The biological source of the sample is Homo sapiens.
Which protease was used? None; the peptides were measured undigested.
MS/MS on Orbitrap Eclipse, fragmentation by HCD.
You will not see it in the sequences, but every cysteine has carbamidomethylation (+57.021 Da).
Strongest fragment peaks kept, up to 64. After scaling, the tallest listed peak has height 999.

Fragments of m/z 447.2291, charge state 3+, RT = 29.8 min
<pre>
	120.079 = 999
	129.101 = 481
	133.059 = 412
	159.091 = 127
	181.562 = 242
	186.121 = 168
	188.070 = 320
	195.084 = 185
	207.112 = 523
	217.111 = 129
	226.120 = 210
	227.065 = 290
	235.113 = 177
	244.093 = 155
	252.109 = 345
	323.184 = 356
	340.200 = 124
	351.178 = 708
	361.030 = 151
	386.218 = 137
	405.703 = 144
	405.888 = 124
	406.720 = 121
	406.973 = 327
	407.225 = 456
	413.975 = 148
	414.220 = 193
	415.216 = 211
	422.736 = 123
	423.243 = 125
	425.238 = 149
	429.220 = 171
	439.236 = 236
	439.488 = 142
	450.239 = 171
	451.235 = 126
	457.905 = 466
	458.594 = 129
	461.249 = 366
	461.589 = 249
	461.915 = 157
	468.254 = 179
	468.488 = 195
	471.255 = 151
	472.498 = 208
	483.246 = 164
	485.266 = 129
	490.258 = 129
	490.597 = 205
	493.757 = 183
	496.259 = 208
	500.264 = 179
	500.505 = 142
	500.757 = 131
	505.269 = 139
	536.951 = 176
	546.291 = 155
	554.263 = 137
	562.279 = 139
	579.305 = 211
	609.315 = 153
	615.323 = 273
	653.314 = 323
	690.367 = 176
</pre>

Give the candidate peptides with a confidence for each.
HGGVPGGKQFIEN [99%]

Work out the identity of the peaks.
immonium F at 120.079, y1 at 133.059, b2 at 195.084, y2-H2O at 244.093, b3 at 252.109, a4 at 323.184, internal PGGK at 340.200, b4 at 351.178, internal GKQF at 461.249, internal PGGKQ at 468.254, b10 2+ at 483.246, b7 at 562.279, internal PGGKQF at 615.323, b8 at 690.367

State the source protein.
Extracellular glycoprotein lacritin (LACRT, Q9GZZ8), residues 107 to 119.

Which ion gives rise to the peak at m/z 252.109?
The peak at m/z 252.109 is assigned to b3, which represents the first 3 residues (HGG), charge 1+.

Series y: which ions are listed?
y1.

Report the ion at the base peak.
The ion immonium F gives the peak at m/z 120.079; it corresponds to the immonium ion of phenylalanine.